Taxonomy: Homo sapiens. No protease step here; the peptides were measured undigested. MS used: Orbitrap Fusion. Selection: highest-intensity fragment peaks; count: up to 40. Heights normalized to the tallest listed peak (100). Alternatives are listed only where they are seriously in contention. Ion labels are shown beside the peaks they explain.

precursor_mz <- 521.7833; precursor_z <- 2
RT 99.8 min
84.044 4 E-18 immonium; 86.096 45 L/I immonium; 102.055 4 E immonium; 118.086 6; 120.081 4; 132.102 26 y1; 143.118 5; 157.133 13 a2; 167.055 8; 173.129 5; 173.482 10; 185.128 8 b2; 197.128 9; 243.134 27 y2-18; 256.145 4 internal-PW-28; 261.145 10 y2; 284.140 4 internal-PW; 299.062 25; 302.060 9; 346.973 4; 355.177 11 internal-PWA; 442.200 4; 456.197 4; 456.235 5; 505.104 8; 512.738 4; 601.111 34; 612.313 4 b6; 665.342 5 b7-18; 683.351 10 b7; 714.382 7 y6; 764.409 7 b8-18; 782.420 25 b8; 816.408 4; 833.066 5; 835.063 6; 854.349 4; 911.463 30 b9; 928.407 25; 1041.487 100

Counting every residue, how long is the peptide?
Residues: 10.

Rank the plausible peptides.
ALGSPWAVEL (prob. 99%)

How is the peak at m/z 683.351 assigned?
The peak at m/z 683.351 belongs to b7, i.e. the first 7 residues (ALGSPWA), charge 1+.

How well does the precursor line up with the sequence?
The computed m/z is 521.7820; the error is therefore +2.4 ppm.

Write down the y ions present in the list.
y1, y2 and y6.